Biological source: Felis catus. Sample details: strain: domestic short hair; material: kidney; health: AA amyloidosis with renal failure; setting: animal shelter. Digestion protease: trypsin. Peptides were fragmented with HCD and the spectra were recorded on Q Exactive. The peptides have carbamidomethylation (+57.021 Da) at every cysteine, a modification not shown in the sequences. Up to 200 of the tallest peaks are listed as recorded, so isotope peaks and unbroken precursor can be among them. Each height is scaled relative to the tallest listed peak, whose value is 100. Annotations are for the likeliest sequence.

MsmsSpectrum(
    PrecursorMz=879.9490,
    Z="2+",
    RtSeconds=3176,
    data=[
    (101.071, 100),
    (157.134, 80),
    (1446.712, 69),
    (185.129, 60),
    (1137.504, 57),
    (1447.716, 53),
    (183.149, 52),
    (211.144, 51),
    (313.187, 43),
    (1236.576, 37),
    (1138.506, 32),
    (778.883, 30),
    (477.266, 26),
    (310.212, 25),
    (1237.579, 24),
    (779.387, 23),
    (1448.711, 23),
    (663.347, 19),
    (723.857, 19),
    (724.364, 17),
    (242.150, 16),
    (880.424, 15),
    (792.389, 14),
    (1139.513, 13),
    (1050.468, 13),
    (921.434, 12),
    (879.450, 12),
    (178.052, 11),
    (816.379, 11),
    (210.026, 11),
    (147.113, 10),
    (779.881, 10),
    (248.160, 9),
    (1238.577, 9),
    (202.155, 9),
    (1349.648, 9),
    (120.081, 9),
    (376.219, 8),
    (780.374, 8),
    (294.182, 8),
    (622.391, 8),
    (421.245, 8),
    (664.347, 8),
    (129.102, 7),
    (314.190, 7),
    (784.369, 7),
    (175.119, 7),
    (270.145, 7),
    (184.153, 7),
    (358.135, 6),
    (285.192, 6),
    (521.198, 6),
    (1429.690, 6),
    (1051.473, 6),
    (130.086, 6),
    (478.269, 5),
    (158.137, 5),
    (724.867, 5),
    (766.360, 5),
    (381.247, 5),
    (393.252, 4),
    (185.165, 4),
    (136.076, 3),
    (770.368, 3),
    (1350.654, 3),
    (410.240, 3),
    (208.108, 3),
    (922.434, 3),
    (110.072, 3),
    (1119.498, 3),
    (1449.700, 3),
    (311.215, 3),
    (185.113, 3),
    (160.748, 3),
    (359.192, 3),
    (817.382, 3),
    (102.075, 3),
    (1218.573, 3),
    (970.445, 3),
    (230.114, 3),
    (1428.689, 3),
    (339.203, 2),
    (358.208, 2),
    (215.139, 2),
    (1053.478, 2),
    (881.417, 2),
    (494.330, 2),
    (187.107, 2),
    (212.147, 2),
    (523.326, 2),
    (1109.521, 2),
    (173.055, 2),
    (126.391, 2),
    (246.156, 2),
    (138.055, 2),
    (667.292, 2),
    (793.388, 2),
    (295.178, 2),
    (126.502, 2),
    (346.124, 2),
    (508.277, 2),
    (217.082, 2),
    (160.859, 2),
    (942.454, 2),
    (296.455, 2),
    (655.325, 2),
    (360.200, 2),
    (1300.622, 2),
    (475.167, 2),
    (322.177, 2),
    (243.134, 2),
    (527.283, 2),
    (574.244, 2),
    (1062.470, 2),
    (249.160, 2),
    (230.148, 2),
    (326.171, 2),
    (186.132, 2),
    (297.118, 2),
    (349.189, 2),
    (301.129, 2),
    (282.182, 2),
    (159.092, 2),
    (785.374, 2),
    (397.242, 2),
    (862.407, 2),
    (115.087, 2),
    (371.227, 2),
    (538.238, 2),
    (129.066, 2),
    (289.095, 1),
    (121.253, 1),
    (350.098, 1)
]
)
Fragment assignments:
m/z 147.113: y1
m/z 248.160: y2
m/z 376.219: y3
m/z 477.266: y4
m/z 663.347: y5
m/z 792.389: y6
m/z 921.434: y7
m/z 1050.468: y8
m/z 1137.504: y9
m/z 1236.576: y10
m/z 1349.648: y11
m/z 1446.712: y12
m/z 723.857: y12²⁺
m/z 185.129: b2
m/z 313.187: b3
m/z 410.240: b4
m/z 523.326: b5
m/z 622.391: b6
m/z 129.102: y1-H2O
m/z 130.086: y1-NH3
m/z 230.148: y2-H2O
m/z 358.208: y3-H2O
m/z 359.192: y3-NH3
m/z 1119.498: y9-H2O
m/z 1218.573: y10-H2O
m/z 1428.689: y12-H2O
m/z 1429.690: y12-NH3
m/z 778.883: y13-H2O²⁺
m/z 295.178: b3-H2O
m/z 157.134: a2
m/z 285.192: a3
m/z 183.149: PI-CO internal
m/z 187.107: VS internal
m/z 211.144: PI internal
m/z 217.082: SE internal
m/z 230.114: TQ internal
m/z 242.150: LQ internal
m/z 310.212: PIV internal
m/z 339.203: LQP internal
m/z 346.124: SEE internal
m/z 397.242: PIVS internal
m/z 475.167: SEEE internal
m/z 655.325: PIVSEE internal
m/z 101.071: immonium Q
m/z 159.092: immonium W
m/z 102.075: immonium Q+i
m/z 158.137: a2+i
m/z 184.153: PI-CO internal+i
m/z 186.132: b2+i
m/z 212.147: PI internal+i
m/z 311.215: PIV internal+i
m/z 314.190: b3+i
m/z 478.269: y4+i
m/z 664.347: y5+i
m/z 724.364: y12²⁺+i
m/z 724.867: y12²⁺+2i
m/z 779.387: y13-H2O²⁺+i
m/z 793.388: y6+i
m/z 922.434: y7+i
m/z 1051.473: y8+i
m/z 1138.506: y9+i
m/z 1139.513: y9+2i
m/z 1237.579: y10+i
m/z 1238.577: y10+2i
m/z 1350.654: y11+i
m/z 1447.716: y12+i
m/z 1448.711: y12+2i
First choice: ALQPIVSEEEWTQTK
ID confidence: 0.99
Modifications: none | Chemical formula: C78H123N19O27 | Calculated monoisotopic mass: 1757.8836 Da | Error: -0.1 ppm | Cleavages seen: 13 of 14 | Measured neutral mass: 1757.883 Da | Order not shown by the fragments: A1-L2